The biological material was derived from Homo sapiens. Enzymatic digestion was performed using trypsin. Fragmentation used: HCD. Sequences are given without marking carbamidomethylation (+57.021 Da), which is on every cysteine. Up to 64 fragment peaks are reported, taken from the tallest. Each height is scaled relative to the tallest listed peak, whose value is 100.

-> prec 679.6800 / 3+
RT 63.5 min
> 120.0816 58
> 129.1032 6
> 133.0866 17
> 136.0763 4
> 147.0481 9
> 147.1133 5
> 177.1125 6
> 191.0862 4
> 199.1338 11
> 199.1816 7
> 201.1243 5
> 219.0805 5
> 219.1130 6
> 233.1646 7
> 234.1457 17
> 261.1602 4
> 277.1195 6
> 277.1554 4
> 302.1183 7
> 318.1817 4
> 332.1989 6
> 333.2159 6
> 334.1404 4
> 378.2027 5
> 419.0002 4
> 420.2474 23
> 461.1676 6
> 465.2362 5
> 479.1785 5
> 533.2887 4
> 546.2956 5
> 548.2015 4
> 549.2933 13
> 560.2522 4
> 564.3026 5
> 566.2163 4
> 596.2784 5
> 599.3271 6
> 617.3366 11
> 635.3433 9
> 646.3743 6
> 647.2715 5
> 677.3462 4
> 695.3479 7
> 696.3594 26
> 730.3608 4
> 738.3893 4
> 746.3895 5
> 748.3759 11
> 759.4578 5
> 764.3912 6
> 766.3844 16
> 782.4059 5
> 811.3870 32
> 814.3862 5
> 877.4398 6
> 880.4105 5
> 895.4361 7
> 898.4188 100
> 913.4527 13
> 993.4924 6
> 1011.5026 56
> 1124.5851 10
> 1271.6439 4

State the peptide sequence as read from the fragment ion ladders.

The neutral mass of the precursor (m/z 679.6800, 3+) is 2036.018 Da.

y ions in order from the C-terminus, measured from water plus a proton (19.018):
y1 147.1133: +128.0955 = K
y2 234.1457: +87.0324 = S
y3 333.2159: +99.0702 = V
y4 420.2474: +87.0315 = S
y5 549.2933: +129.0459 = E
y6 696.3594: +147.0661 = F
y7 811.3870: +115.0276 = D
y8 898.4188: +87.0318 = S
y9 1011.5026: +113.0838 = L/I
y10 1124.5851: +113.0825 = L/I
From: last y ion; to: whole peptide (MH+); difference: 912.44 = a gap, not read here

Stepping through the b ions from the N-terminus, beginning from a proton (1.007):
b2 219.0805: +218.0732 = a gap consistent with A + M(+15.99), or M + S
b ion 596.2784: +377.1979 = a gap, not read here
b ion 695.3479: +99.0695 = V
b ion 766.3844: +71.0365 = A
b ion 913.4527: +147.0683 = F

The steps fix [218.0732 Da][377.1979 Da]VAFLLSDFESVSK, where a mass stands for residues that they leave open. Each L may be isoleucine.

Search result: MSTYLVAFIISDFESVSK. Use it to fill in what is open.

Gap 218.0732 -> MS (218.073)
Gap 377.1979 -> TYL (377.195)
Its calculated mass is 2036.018 Da, and the precursor gives 2036.018.

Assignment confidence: 0.99
Interpreted peaks: immonium F at 120.0816, y_1-H2O at 129.1032, immonium Y at 136.0763, y_1 at 147.1133, a_2 at 191.0862, int IS at 201.1243, b_2 at 219.0805, int AF at 219.1130, int FI-CO at 233.1646, y_2 at 234.1457, int FI at 261.1602, int FE at 277.1195, int YL at 277.1554, b_3-H2O at 302.1183, int VAF at 318.1817, int AFI at 332.1989, y_3 at 333.2159, int TYL at 378.2027, y_4 at 420.2474, int STYL at 465.2362, int SDFE at 479.1785, y_5 at 549.2933, b_5 at 596.2784, b_6 at 695.3479, y_6 at 696.3594, a_7 at 738.3893, b_7-H2O at 748.3759, b_7 at 766.3844, y_7 at 811.3870, y_8-H2O at 880.4105, b_8-H2O at 895.4361, y_8 at 898.4188, b_8 at 913.4527, y_9-H2O at 993.4924, y_9 at 1011.5026, y_10 at 1124.5851